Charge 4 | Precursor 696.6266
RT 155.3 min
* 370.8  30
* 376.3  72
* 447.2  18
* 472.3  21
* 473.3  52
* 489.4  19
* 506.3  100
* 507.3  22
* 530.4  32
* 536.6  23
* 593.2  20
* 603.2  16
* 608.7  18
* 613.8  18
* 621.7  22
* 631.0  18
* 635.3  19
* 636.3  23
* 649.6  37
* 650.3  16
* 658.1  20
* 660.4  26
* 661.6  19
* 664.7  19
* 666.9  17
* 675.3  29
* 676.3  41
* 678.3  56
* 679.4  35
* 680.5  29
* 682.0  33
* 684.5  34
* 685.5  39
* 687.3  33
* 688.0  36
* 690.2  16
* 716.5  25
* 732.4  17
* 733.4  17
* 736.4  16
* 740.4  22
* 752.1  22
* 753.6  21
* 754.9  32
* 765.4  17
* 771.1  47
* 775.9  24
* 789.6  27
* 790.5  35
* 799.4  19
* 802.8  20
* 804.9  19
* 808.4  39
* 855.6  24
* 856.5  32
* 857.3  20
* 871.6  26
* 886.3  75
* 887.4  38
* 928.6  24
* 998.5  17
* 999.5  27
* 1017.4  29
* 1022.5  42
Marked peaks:
376.3 → y(1)
473.3 → y(2)
530.4 → y(3)
649.6 → y(10)(2+)
871.6 → b(6)
808.4 → b(13)(2+)
1022.5 → b(17)(2+)
740.4 → y(5) or b(5)-18
857.3 → y(14)(2+) or b(14)(2+)
Proposed sequence: (+229.16)-NVTLTLAEEASQEPEMAPLGPK(+229.16)
Match confidence: 90%
Mods: a TMT 6/10/11-plex tag on the N-terminus and a TMT 6/10/11-plex tag on K22
Elemental formula: C116[13C]8H205N27[15N]2O40S
Calculated mass: 2782.4828 Da
Matched intensity: 18%
Backbone bonds with an ion: 7 of 21
From protein: Amyloid beta precursor protein binding family B member 1 (APBB1, O00213)
Residues: 90-111
Taxon: Homo sapiens
Neutral mass: 2782.477 Da

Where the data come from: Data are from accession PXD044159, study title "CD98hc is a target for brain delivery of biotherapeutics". Sample source (organism): Homo sapiens. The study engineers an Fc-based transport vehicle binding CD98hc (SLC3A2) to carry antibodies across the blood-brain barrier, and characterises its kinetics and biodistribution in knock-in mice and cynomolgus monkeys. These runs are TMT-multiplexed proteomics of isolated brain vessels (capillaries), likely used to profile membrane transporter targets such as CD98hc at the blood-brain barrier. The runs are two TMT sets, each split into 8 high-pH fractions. Brain capillaries lysed in DDM buffer, sonicated, reduced/alkylated, TCA-precipitated, LysC/trypsin digested, TMT 10-plex labelled, pooled, high-pH reversed-phase fractionated into 8 fractions; LC-MS2/MS3 on Orbitrap Fusion. Proteolytic enzyme: trypsin. Acquisition details: instrument Orbitrap Fusion, fragmentation CID. Fragment m/z values are accurate only to about 0.5.